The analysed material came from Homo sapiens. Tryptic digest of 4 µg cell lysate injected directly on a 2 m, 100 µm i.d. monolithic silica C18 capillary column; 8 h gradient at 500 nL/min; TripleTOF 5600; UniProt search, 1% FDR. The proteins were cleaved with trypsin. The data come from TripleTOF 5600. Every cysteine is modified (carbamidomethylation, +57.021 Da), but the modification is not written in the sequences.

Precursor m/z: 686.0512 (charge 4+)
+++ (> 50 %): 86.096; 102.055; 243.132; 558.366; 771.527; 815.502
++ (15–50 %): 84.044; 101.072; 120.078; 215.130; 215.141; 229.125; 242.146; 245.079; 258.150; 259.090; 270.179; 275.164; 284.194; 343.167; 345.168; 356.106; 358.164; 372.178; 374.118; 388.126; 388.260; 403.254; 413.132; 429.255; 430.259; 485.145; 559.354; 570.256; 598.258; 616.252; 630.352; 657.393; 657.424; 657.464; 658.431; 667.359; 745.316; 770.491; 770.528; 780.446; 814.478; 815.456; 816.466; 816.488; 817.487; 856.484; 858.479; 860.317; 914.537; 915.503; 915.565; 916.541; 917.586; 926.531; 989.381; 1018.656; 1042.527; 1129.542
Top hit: LEEEDEDEEDGESGCTFLVGLIQK
Estimated confidence: strong, 90%
Calculated mass: 2740.1909 Da
Precursor mass error: -5.5 ppm
Intensity explained: 34%
Cleavages seen: 9 of 23
Stretches of unproven order: L1-E2, E4-D5, E6-D7, E8-T16, G20-L21, I22-K24
Ion assignments: 84.04 = E-H2O immonium, 86.10 = L/I immonium, 101.07 = Q immonium, 102.06 = E immonium, 120.08 = F immonium, 215.14 = a2, 243.13 = b2, 258.15 = y2-NH3, 372.18 = b3, 374.12 = int. EED, 388.26 = y3, 558.37 = y5, 616.25 = b5, 657.42 = y6, 770.53 = y7, 860.32 = b7, 917.59 = y8